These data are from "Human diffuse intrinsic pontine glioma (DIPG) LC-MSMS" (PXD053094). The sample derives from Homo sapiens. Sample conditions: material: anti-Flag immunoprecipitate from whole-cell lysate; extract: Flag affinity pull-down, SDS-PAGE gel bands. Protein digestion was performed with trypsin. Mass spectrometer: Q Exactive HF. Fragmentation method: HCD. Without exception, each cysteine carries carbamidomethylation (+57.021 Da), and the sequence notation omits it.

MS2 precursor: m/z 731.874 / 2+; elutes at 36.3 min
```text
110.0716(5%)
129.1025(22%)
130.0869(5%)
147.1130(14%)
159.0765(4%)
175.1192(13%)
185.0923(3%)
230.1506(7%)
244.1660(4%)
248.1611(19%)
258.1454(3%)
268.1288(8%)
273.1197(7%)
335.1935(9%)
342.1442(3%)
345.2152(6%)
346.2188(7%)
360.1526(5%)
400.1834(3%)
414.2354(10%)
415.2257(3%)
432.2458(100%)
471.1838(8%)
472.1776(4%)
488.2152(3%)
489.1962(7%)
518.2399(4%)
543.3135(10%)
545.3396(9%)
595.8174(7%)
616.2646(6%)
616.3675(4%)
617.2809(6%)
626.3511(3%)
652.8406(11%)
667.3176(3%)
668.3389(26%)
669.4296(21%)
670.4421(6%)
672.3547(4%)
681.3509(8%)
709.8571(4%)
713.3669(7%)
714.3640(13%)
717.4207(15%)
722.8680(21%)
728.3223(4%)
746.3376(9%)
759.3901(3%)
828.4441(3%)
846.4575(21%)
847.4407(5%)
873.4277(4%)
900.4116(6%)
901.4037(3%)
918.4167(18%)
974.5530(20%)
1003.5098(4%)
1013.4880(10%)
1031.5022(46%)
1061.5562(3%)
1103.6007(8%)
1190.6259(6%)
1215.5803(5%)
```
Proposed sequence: TGNSEKETALPSTK
Assignment confidence: 99%
Mods: none; Share of listed intensity explained: 70%; Bonds covered: 13 of 13; Protein match: Pre-mRNA 3'-end-processing factor FIP1 (FIP1L1, Q6UN15); Location: 241-254; Taxon: Homo sapiens
Annotation:
129.1025,y1-18
130.0869,y1-17
147.1130,y1
159.0765,b2
185.0923,PS internal
230.1506,y2-18
248.1611,y2
258.1454,EK internal
273.1197,b3
335.1935,y3
342.1442,b4-18
360.1526,b4
414.2354,y4-18
432.2458,y4
471.1838,b5-18
489.1962,b5
595.8174,y11^2+
616.3675,y6
652.8406,y12^2+
681.3509,y13^2+
717.4207,y7
722.8680,precursor-18^2+
728.3223,b7-18
746.3376,b7
828.4441,y8-18
846.4575,y8
900.4116,b9-18
918.4167,b9
974.5530,y9
1003.5098,a10
1013.4880,b10-18
1031.5022,b10
1103.6007,y10
1190.6259,y11
1215.5803,b12